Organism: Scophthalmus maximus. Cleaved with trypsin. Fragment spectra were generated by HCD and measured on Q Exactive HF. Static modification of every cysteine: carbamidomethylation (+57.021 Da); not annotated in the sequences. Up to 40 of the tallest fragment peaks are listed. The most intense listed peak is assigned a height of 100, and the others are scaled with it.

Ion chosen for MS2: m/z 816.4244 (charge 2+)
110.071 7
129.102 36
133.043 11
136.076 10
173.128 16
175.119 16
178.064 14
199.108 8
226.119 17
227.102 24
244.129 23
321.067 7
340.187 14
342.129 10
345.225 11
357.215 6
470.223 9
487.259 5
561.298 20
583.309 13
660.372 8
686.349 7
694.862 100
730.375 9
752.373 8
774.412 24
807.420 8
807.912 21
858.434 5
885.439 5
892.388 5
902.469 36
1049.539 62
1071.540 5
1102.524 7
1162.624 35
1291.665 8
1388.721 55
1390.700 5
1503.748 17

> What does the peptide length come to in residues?
Length: 14 residues.

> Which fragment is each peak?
{"175.12": "y1+", "226.12": "b2-H2O+", "227.10": "b2-NH3+", "244.13": "b2+", "340.19": "internal PEL", "342.13": "internal DPE", "345.23": "y3+", "470.22": "b4+", "487.26": "internal PELF", "561.30": "y5+", "583.31": "b5+", "660.37": "y6+", "686.35": "y12-NH3++", "694.86": "y12++", "730.38": "b6+", "752.37": "y13++", "774.41": "y7+", "807.42": "p-H2O++", "807.91": "p-NH3++", "858.43": "b7+", "885.44": "y8-NH3+", "902.47": "y8+", "1049.54": "y9+", "1071.54": "b9+", "1162.62": "y10+", "1291.67": "y11+", "1388.72": "y12+", "1503.75": "y13+"}

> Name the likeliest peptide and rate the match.
1. KDPELFQNVSEGLR	very strong, 99%

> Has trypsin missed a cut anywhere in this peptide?
The enzyme failed to cut after K1, giving a count of 1.